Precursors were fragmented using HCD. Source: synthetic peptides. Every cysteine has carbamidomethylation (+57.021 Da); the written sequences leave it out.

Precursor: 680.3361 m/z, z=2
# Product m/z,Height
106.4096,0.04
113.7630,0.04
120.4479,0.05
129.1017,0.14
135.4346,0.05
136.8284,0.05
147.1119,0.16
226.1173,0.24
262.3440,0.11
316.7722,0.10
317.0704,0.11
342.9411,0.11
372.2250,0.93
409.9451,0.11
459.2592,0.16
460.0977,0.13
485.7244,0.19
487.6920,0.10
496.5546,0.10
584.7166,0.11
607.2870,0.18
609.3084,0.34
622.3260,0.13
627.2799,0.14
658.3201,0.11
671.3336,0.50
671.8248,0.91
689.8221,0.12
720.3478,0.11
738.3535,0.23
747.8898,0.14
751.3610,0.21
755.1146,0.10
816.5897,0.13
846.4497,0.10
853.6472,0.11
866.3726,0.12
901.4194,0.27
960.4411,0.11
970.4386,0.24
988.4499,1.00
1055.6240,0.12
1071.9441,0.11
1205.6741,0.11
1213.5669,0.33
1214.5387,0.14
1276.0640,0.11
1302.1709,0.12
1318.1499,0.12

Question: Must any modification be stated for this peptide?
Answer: No, none.

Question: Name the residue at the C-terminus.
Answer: K = lysine.

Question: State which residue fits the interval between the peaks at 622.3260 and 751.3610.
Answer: The distance between the peaks is 129.0350, which fits the residue mass of glutamate (E), 129.0426.

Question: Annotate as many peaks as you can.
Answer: b8 988.4499 | y3 372.2250 | p-NH3++ 671.8248 | p-H2O++ 671.3336 | b5 609.3084 | b10 1213.5669 | b7 901.4194 | internal-PQ 226.1173 | b8-H2O 970.4386 | b6 738.3535 | y6 751.3610 | b8-H2O++ 485.7244 | b10++ 607.2870 | y1 147.1119 | y4 459.2592 | y1-H2O 129.1017 | y5 622.3260 | y7 866.3726 | b6-H2O 720.3478

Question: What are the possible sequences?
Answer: RHTVDEYSPQK
Probability: 0.99